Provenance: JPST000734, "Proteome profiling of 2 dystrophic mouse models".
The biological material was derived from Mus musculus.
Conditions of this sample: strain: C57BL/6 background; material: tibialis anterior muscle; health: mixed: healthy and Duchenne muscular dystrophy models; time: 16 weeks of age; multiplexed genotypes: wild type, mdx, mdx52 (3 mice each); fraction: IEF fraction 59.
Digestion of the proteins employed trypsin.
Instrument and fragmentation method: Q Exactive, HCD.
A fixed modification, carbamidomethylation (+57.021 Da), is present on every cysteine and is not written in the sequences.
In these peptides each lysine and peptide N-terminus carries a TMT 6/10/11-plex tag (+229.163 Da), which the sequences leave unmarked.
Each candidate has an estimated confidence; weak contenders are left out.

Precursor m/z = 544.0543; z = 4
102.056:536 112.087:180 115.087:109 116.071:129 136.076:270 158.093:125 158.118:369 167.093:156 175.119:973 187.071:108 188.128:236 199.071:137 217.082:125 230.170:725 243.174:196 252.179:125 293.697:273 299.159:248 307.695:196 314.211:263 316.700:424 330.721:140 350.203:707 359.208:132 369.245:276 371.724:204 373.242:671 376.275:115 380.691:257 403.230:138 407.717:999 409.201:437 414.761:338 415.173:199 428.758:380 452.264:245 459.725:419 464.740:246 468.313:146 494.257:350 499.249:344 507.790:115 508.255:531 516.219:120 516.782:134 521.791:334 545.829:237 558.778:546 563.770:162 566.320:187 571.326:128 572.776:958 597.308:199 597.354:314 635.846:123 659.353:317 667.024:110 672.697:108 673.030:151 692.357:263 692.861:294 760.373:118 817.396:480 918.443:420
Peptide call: VRELEGEVENEQKR, very strong, 99%
PTMs: only the fixed ones
Molecular formula: C86[13C]8H159N25[15N]2O31
Theoretical neutral mass: 2172.1904 Da
Mass error: -1.1 ppm
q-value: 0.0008
Neutral mass: 2172.188 Da
Residues whose order the peaks leave open: V1-R2, L4-E5, G6-E7, Q12-K13
Identified fragments:
mz,ion
102.056,immonium E
112.087,immonium R-NH3
158.093,y1-NH3+
175.119,y1+
230.170,cleaved tag
243.174,b2++
307.695,b3++
330.721,y3++
428.758,b5++
452.264,y5++
468.313,b2-NH3+
516.782,y6++
521.791,b7++
566.320,y7++
571.326,b8++
597.354,b3-NH3+
635.846,b9++
659.353,y9++
692.861,b10++